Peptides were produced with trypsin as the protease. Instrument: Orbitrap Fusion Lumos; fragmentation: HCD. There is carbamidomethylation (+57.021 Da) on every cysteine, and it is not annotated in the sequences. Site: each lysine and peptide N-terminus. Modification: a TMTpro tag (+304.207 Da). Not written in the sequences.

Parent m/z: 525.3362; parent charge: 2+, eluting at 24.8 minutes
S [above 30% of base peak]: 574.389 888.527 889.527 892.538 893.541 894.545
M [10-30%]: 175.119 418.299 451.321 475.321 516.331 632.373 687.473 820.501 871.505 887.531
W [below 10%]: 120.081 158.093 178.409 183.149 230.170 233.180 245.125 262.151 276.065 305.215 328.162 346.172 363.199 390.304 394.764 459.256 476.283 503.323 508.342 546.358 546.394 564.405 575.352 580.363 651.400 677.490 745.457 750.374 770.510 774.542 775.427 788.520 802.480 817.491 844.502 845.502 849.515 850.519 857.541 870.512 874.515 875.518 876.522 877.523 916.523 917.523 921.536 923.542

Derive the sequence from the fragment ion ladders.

The precursor's neutral mass is 1048.658 Da, given m/z 525.3362 and charge 2+.

From the C-terminus, the y series, with water plus one proton (19.018) as its origin:
y1 175.119: +156.101 = R
y2 262.151: +87.032 = S
y3 363.199: +101.048 = T
y4 476.283: +113.084 = L/I
y5 575.352: +99.069 = V
y6 632.373: +57.021 = G
What is left from the last y ion to MH+: 417.29 = L/I with the terminal +304.21

The b series is read from the N-terminus and starts from a proton (1.007):
b1 418.299: +417.292 = L/I with the terminal +304.21
b2 475.321: +57.022 = G
b3 574.389: +99.068 = V
b4 687.473: +113.084 = L/I
b5 788.520: +101.047 = T
Step from the last b ion to MH+ less water: 243.13 = possibly R + S

The sequence assigned to this spectrum is LGVLTSR, and its computed mass is 1048.657 Da. The steps do not tell L from I, so the letters chosen there are not shown by the ladders.

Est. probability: 0.99
Labelled peaks: 175.119 is y1, 262.151 is y2, 363.199 is y3, 476.283 is y4, 575.352 is y5, 632.373 is y6, 418.299 is b1, 475.321 is b2, 574.389 is b3, 687.473 is b4, 788.520 is b5, 158.093 is y1-NH3, 245.125 is y2-NH3, 346.172 is y3-NH3, 459.256 is y4-NH3, 770.510 is b5-H2O, 857.541 is b6-H2O, 390.304 is a1, 546.394 is a3, 516.331 is precursor-H2O^2+, 305.215 is intact tag